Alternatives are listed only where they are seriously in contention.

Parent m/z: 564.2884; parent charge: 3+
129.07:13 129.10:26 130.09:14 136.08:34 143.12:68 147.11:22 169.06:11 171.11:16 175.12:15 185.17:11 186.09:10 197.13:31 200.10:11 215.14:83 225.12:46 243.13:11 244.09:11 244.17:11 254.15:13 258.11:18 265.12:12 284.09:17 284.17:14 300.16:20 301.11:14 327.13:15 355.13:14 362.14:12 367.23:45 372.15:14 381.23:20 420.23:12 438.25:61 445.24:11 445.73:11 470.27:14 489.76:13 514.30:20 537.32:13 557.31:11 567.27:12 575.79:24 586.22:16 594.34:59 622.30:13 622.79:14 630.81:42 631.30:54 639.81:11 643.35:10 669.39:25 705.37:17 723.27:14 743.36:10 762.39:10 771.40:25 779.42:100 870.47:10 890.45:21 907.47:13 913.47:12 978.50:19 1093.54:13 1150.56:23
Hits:
- ELGIQGDAQGQGVGPHK (high)
PTMs: none
Chemical formula: C71H115N23O25
Precursor error: -0.0 ppm
Share of listed intensity explained: 67%
Cleavages seen: 14 of 16
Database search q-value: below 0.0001
Stretches of unproven order: E1-L2, G10-Q11
Peak assignments:
- 147.11: y1
- 284.17: y2
- 381.23: y3
- 438.25: y4
- 537.32: y5
- 594.34: y6
- 779.42: y8
- 907.47: y9
- 978.50: y10
- 489.76: y10++
- 1093.54: y11
- 1150.56: y12
- 575.79: y12++
- 639.81: y13++
- 243.13: b2
- 300.16: b3
- 129.10: y1-H2O
- 130.09: y1-NH3
- 420.23: y4-H2O
- 705.37: y7-NH3
- 762.39: y8-NH3
- 890.45: y9-NH3
- 445.73: y9-NH3++
- 567.27: y12-NH3++
- 630.81: y13-H2O++
- 631.30: y13-NH3++
- 225.12: b2-H2O
- 215.14: a2
- 143.12: internal LG-CO
- 171.11: internal LG
- 186.09: internal QG
- 200.10: internal AQ
- 244.09: internal GDA
- 254.15: internal VGP
- 301.11: internal QGD
- 372.15: internal QGDA

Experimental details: Species of origin: Fusarium graminearum. Sample details: extract: stress granule-enriched fraction. Protease used: trypsin. Spectra were acquired on Q Exactive.